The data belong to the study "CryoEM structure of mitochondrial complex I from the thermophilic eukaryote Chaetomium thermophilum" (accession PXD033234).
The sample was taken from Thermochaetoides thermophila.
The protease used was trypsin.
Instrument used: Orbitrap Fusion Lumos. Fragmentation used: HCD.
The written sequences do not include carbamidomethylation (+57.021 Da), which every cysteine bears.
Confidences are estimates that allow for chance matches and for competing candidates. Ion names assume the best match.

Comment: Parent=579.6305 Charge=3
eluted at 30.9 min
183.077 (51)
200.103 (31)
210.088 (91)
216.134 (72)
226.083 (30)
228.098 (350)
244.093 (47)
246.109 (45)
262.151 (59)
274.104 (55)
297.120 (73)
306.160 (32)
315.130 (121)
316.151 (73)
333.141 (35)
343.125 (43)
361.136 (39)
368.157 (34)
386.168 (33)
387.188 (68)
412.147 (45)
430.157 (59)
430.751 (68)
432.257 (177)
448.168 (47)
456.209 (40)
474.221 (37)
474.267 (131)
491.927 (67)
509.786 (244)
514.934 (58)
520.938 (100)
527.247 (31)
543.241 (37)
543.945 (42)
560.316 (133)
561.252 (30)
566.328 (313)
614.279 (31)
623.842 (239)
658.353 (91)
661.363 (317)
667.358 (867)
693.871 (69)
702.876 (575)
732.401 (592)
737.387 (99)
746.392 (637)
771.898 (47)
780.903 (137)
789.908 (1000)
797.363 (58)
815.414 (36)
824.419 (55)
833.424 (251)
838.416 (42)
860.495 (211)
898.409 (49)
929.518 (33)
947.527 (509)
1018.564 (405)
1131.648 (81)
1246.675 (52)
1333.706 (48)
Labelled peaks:
216.134: int. SK
228.098: b3-18
246.109: b3
262.151: y2
274.104: int. ASD
315.130: b4-18
316.151: int. SDL
333.141: b4
361.136: int. SASD
386.168: b5-18
387.188: int. ASDL
430.751: y8^2+
432.257: y4
474.267: y9^2+
509.786: y10^2+
560.316: y5
566.328: y11^2+
623.842: y12^2+
658.353: y13-18^2+
661.363: y6
667.358: y13^2+
693.871: y14-18^2+
702.876: y14^2+
732.401: y7
737.387: y15-18^2+
746.392: y15^2+
780.903: y16-18^2+
789.908: y16^2+
824.419: y17-18^2+
833.424: y17^2+
860.495: y8
929.518: y9-18
947.527: y9
1018.564: y10
1131.648: y11
1246.675: y12
1333.706: y13
Putative peptide: ASSSASDLASKATQGLSR 99%
Modified residues: none | Formula: C69H121N23O29 | Explained intensity: 87% | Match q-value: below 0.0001 | Stretches of unproven order: G15-L16, S17-R18